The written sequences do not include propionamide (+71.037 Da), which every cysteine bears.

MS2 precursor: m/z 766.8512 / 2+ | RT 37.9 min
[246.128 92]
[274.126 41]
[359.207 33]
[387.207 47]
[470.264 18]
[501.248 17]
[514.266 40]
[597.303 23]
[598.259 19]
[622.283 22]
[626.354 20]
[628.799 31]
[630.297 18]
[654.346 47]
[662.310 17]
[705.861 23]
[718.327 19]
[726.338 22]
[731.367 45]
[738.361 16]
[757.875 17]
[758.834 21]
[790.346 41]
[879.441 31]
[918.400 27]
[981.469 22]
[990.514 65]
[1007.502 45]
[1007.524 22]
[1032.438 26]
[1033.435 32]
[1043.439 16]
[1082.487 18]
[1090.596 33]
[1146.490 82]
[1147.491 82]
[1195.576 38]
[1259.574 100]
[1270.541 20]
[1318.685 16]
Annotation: y4 514.266 | y6 +EM(ox) 790.346 | y7 +Q 918.400 | y8 +N 1032.438 | y9 +N 1146.490 | y10 +I 1259.574 | y10 2+ 630.297 | b2 +CV 274.126 | b3 +I 387.207 | b4 +N 501.248 | y5-CH4SO 597.303 | y9-CH4SO 1082.487 | y10-CH4SO 1195.576 | b5-NH3 598.259 | a2 246.128 | a3 359.207 | y8 13C 1033.435 | y9 13C 1147.491
Rank 1: CVINNQEM(ox)GFYK 0.99
Mods: oxidation on M8 | Formula: C66H101N17O21S2 | Intensity explained: 57% | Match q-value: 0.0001 | Protein: Spectrin beta chain, non-erythrocytic 1 (SPTBN1, Q01082) | Taxon: Homo sapiens | Precursor neutral mass: 1531.688 Da | Peptide ends: one end was not made by the enzyme

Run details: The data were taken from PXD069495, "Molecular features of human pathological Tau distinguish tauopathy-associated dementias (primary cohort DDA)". The sample was taken from Homo sapiens. Sample conditions: material: cerebral cortex; clinical group: Alzheimer disease; extract: sarkosyl-insoluble fraction. The protease used was trypsin. Measurements were performed with timsTOF Pro as the instrument.